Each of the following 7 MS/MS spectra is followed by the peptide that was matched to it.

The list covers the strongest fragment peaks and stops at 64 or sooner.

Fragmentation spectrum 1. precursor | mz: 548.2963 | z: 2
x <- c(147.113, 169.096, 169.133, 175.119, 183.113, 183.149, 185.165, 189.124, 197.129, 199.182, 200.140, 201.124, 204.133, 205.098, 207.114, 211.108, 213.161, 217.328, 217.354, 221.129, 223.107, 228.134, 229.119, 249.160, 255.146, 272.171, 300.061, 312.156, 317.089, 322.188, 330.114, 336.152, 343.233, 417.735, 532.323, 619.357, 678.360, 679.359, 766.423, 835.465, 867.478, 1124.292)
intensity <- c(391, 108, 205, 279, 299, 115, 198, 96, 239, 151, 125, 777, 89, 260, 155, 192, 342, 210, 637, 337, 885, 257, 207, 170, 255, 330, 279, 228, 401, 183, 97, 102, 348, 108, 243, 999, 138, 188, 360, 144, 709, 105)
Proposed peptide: EVTFSFIPR, 0.99
Interpreted peaks: 175.119 is y1; 201.124 is a2; 211.108 is b2-H2O; 229.119 is b2; 255.146 is y2-NH3; 272.171 is y2; 312.156 is b3-H2O; 532.323 is y4; 619.357 is y5; 766.423 is y6; 867.478 is y7

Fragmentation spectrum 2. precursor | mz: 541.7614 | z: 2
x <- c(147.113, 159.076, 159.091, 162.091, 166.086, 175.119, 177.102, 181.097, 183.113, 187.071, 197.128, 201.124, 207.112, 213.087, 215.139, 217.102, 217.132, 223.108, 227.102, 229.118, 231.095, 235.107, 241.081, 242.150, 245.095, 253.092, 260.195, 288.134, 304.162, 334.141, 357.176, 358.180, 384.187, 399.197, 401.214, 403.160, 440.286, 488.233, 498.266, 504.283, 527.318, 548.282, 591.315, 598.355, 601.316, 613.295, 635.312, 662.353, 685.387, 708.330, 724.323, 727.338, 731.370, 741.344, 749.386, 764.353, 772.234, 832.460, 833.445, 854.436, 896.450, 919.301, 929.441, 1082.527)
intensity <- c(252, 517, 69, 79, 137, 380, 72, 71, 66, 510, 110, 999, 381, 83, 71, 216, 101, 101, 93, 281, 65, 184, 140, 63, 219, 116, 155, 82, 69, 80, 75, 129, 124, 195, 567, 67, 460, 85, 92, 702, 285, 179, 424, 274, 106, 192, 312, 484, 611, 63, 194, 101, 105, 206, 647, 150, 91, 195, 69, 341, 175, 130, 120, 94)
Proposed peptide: GEFSASPM(+15.99)LK, 0.99
Interpreted peaks: 147.113 is y1; 159.076 is a2; 187.071 is b2; 260.195 is y2; 334.141 is b3; 358.180 is internal PM(+15.99)L; 403.160 is b4-H2O; 440.286 is y4-CH4SO; 504.283 is y4; 527.318 is y5-CH4SO; 591.315 is y5; 598.355 is y6-CH4SO; 662.353 is y6; 685.387 is y7-CH4SO; 731.370 is y7-H2O; 749.386 is y7; 832.460 is y8-CH4SO; 896.450 is y8

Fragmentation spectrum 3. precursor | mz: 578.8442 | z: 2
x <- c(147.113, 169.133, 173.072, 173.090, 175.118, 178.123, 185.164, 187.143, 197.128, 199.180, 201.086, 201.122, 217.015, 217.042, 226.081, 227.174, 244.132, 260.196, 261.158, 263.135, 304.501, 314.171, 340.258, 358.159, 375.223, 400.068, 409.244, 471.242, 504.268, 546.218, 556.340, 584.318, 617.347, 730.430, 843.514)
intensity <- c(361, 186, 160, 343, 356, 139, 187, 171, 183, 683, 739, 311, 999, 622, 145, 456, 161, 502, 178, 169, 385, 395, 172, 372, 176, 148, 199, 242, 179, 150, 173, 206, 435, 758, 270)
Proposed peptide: EALLLLEDIK, 0.99
Interpreted peaks: 147.113 is y1; 173.090 is a2; 201.086 is b2; 260.196 is y2; 314.171 is b3; 340.258 is internal LLL; 358.159 is internal LED; 375.223 is y3; 409.244 is b4-H2O; 471.242 is internal LLED; 504.268 is y4; 617.347 is y5; 730.430 is y6; 843.514 is y7

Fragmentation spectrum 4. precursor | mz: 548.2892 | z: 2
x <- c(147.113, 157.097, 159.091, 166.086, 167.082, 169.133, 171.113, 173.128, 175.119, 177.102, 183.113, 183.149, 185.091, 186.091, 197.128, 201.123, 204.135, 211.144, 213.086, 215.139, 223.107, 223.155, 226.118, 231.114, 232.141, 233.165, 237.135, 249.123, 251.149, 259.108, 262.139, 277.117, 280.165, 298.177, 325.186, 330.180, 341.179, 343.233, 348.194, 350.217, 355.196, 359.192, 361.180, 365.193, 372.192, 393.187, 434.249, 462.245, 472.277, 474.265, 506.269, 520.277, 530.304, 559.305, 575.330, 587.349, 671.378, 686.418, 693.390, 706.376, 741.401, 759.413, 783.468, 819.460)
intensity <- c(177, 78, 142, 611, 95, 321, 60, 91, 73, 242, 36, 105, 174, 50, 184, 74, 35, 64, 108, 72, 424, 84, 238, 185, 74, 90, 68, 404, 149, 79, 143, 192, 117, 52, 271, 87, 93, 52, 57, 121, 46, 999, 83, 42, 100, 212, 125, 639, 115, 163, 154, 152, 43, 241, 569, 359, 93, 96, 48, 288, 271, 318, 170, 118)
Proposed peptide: EFLFSLPDK, 0.99
Interpreted peaks: 147.113 is y1; 249.123 is a2; 259.108 is b2-H2O; 262.139 is y2; 277.117 is b2; 280.165 is internal SLP-H2O; 298.177 is internal SLP; 330.180 is internal LFS-H2O; 341.179 is y3-H2O; 348.194 is internal LFS; 359.192 is y3; 372.192 is b3-H2O; 472.277 is y4; 559.305 is y5; 706.376 is y6; 819.460 is y7

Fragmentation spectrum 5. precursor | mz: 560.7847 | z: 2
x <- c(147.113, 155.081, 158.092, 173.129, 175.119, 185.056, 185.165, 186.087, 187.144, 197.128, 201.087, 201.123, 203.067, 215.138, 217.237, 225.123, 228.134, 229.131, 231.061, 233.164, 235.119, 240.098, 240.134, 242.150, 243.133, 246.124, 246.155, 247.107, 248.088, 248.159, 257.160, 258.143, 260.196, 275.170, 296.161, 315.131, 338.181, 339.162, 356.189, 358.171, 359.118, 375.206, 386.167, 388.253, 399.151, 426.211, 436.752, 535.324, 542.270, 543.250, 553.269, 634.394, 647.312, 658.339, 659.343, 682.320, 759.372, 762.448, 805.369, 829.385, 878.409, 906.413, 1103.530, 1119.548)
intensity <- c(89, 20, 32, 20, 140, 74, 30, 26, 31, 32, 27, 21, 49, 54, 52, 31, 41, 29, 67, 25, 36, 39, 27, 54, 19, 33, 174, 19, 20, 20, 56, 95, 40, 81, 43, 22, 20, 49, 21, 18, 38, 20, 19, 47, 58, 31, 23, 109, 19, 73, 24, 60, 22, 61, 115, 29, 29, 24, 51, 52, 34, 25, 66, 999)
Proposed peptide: DDQQVFIQK, 0.99
Interpreted peaks: 147.113 is y1; 203.067 is a2; 231.061 is b2; 257.160 is y2-H2O; 258.143 is y2-NH3; 275.170 is y2; 359.118 is b3; 388.253 is y3; 535.324 is y4; 634.394 is y5; 762.448 is y6

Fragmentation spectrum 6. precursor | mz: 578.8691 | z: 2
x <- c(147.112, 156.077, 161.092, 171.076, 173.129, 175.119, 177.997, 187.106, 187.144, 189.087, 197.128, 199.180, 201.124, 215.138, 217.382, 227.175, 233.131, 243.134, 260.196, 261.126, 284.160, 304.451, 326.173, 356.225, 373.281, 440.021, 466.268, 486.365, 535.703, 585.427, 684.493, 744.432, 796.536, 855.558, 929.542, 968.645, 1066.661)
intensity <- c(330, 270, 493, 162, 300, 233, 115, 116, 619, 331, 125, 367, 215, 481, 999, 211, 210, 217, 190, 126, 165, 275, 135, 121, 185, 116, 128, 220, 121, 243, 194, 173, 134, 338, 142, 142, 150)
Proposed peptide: TSLGNVVLLLK, 0.99
Interpreted peaks: 147.112 is y1; 161.092 is a2; 171.076 is b2-H2O; 189.087 is b2; 260.196 is y2; 284.160 is b3-H2O; 373.281 is y3; 486.365 is y4; 585.427 is y5; 684.493 is y6; 855.558 is y8; 968.645 is y9

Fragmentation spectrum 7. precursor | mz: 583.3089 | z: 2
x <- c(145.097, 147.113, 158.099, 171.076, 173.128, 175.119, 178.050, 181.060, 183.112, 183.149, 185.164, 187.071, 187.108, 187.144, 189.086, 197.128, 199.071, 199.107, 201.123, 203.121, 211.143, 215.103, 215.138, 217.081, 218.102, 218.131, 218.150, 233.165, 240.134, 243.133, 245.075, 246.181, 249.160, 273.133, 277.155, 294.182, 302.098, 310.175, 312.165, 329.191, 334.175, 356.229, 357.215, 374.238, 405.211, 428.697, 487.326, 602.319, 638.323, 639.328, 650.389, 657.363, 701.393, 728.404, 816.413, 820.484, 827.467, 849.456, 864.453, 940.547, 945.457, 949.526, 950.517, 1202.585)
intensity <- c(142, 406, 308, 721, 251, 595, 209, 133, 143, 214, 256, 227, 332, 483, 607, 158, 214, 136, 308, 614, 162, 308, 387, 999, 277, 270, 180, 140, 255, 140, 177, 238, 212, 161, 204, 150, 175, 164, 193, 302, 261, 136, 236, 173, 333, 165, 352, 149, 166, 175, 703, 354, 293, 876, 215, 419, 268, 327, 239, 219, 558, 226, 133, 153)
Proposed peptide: TDEGIYLQVK, 0.99
Interpreted peaks: 147.113 is y1; 189.086 is a2; 199.071 is b2-H2O; 217.081 is b2; 246.181 is y2; 302.098 is internal DEG; 334.175 is internal GIY; 356.229 is y3-H2O; 357.215 is y3-NH3; 374.238 is y3; 405.211 is internal YLQ; 487.326 is y4; 650.389 is y5; 820.484 is y7; 949.526 is y8

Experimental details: The sample derives from Homo sapiens. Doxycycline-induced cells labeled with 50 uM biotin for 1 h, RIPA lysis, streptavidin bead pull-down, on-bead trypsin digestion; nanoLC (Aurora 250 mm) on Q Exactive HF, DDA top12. The digesting enzyme was trypsin. Acquired on Q Exactive HF. The software merged each recognised isotope cluster into one peak at charge 1.